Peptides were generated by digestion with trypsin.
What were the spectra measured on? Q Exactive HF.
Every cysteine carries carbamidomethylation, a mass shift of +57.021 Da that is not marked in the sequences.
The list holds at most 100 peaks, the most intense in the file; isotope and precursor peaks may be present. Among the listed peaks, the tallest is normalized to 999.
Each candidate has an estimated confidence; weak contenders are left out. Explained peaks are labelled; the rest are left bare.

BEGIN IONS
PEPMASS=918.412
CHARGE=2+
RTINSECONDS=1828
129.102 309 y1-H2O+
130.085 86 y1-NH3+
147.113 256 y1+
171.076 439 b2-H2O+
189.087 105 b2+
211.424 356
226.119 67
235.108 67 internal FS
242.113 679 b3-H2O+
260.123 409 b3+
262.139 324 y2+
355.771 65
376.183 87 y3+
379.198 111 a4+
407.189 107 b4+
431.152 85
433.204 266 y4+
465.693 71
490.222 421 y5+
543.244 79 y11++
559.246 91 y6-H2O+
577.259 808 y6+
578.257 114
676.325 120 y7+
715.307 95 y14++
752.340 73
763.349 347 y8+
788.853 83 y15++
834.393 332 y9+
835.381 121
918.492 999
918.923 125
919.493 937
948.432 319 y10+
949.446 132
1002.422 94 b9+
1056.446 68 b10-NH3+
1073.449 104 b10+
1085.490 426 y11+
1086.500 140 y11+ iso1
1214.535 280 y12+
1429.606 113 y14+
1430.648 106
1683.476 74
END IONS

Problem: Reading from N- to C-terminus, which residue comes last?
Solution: Lysine, symbol K.

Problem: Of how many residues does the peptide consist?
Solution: 18 residues.

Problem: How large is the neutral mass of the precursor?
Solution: It comes to 1834.809 Da, via (m/z − 1.00728) × 2.

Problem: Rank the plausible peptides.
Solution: STAFSQEHNASVSGGNDK (confident)

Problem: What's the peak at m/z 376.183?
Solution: For m/z 376.183, the assignment is y3+: the last 3 residues (NDK), charge 1+.

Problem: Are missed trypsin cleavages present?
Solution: Count: 0.

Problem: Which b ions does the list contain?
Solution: b2, b3, b4, b9 and b10.

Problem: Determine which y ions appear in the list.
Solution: y1, y2, y3, y4, y5, y6, y7, y8, y9, y10, y11, y12, y14 and y15.